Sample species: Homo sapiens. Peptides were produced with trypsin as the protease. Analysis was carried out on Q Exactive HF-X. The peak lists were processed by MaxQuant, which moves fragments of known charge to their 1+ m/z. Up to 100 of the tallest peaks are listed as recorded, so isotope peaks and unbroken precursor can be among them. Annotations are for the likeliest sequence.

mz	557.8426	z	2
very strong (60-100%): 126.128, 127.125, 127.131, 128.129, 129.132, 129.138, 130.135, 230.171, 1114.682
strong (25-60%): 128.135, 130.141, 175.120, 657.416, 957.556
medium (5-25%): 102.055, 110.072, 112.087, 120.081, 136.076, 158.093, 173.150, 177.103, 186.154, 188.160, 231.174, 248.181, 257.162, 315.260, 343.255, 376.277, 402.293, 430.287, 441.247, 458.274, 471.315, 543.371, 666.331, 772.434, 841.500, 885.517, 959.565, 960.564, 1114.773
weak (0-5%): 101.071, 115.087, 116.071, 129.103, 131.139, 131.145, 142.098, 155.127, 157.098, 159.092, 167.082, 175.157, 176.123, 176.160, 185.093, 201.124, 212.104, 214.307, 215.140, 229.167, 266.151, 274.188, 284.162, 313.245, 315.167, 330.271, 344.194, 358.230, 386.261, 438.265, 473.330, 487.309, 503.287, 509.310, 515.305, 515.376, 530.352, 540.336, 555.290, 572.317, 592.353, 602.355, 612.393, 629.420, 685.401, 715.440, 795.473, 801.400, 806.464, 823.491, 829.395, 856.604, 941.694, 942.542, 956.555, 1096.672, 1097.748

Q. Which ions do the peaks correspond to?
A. y1 175.120, y2 274.188, y4 458.274, y5 572.317, y6 685.401, y7 772.434, b1 343.255, b2 430.287, b3 543.371, b4 657.416, b6 841.500, y1-NH3 158.093, y2-NH3 257.162, y3-NH3 344.194, y4-NH3 441.247, y5-NH3 555.290, b6-H2O 823.491, a1 315.260, a2 402.293, a3 515.376, a4 629.420, precursor 1114.682, PSV-H2O internal 266.151, PSV internal 284.162, SLN internal 315.167, imm R-NH3 112.087, whole tag 230.171, reporter ion 126.128, reporter ion 127.125, reporter ion 127.131, reporter ion 128.129, reporter ion 128.135, reporter ion 129.132, reporter ion 129.138, reporter ion 130.135, reporter ion 130.141, reporter ion 131.139, reporter ion 131.145, y1 13C 176.123, whole tag 13C 231.174

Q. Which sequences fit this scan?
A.
* (tmt)-ISLNPSVR: almost certain

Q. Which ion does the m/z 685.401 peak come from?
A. What appears at m/z 685.401 is y6, namely the last 6 residues (LNPSVR), charge 1+.

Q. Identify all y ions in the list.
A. y1, y2, y4, y5, y6 and y7.